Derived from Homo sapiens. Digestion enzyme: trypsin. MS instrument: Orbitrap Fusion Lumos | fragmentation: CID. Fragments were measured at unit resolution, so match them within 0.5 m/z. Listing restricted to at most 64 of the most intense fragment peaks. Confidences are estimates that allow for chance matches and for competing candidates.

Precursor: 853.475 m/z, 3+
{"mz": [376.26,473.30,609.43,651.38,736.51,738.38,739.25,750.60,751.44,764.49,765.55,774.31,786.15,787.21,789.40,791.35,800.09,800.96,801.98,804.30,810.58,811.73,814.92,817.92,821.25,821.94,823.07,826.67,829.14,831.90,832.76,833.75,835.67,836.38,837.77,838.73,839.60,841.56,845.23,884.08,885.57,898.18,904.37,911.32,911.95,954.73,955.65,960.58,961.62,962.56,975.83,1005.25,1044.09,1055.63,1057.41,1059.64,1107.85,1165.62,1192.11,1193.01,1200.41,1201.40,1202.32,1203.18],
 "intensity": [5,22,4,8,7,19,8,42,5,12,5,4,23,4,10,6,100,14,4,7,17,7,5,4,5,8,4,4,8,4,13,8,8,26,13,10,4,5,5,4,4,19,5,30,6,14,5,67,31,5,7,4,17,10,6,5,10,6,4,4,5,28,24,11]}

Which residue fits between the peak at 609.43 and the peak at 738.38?
The gap comes to 128.95. The residue that fits is glutamate (E), residue mass 129.04.

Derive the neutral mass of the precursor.
2557.403 Da, the result of (m/z minus 1.00728) times 3.

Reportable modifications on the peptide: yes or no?
Modified: yes (a TMT 6/10/11-plex tag on the N-terminus, carbamidomethylation on C7, a TMT 6/10/11-plex tag on K8 and a TMT 6/10/11-plex tag on K16).

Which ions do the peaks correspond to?
376.26	y1 +K[TMT6plex]
651.38	y4 +TSS
764.49	y5 +I
960.58	y7 +PV
1059.64	y8 +V
473.30	y9(3+) +K[TMT6plex]
789.40	y10(2+) +C[Carbamidomethyl]
911.32	y12(2+) +PF
975.83	y13(2+) +E
1107.85	y15(2+) +TY
609.43	b3 +[TMT6plex]-DTY
738.38	b4 +E
750.60	b8(2+)
800.09	b9(2+) +V
898.18	b11(2+) +PV
954.73	b12(2+) +I
1005.25	b13(2+) +T
739.25	b4+i
765.55	y5+i
961.62	y7+i

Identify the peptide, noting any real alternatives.
[TMT6plex]-DTYEPFC[Carbamidomethyl]K[TMT6plex]VPVITSSK[TMT6plex], very strong

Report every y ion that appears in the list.
y1, y4, y5, y7, y8, y9, y10, y12, y13 and y15.

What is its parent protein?
BTB/POZ domain-containing adapter for CUL3-mediated RhoA degradation protein 3 (KCTD10, Q9H3F6), residues 132 to 147.

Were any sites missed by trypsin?
Yes: after K8 (1 in all).

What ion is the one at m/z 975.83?
The peak at m/z 975.83 is assigned to y13(2+), which represents the last 13 residues (EPFCKVPVITSSK), charge 2+.